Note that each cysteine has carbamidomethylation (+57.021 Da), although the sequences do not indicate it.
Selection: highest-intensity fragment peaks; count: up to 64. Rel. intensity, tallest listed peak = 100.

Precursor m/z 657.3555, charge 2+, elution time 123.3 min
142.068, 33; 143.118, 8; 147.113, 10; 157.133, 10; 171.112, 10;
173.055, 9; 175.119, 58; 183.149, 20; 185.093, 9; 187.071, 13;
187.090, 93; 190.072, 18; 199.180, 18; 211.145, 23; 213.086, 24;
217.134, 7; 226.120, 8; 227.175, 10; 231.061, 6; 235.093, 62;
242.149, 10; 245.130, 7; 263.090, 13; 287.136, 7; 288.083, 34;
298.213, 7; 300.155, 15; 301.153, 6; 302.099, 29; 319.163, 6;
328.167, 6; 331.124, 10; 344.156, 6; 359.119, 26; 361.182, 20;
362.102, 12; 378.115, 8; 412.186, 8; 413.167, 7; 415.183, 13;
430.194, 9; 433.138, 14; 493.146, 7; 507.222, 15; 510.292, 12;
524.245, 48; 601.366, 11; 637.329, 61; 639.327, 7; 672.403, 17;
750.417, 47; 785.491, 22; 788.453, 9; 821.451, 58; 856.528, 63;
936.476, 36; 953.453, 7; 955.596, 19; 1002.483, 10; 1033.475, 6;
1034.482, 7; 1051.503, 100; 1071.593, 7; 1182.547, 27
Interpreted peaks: y1 +R at 175.119, y5 at 601.366, y6 +A at 672.403, y7 +L at 785.491, y8 +A at 856.528, y9 +V at 955.596, b2 +N[+0.9840]G at 173.055, b3 +D at 288.083, b4 +A at 359.119, y2-17 at 287.136, a4 at 331.124, internal AVA at 242.149, internal ALI at 298.213
Peptide matches:
1. N[+0.9840]GDAVALAALIER: 0.98
Modified residues: deamidation on N1; Elemental formula: C56H96N16O20; Monoisotopic mass: 1312.6987 Da; Error: -1.7 ppm; Share of listed intensity explained: 22%; Bond coverage: 8 of 12; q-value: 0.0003; Neutral mass: 1312.696 Da; Order taken from the database: N1-G2, A9-E12

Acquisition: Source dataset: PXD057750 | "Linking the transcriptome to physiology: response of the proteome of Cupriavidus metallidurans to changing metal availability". The sample was taken from Cupriavidus metallidurans CH34. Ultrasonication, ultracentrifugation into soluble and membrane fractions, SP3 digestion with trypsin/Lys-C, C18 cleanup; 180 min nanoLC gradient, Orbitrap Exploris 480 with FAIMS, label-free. The peptides come from proteins digested with trypsin. The instrument in this experiment was Orbitrap Exploris 480; ions were fragmented by HCD.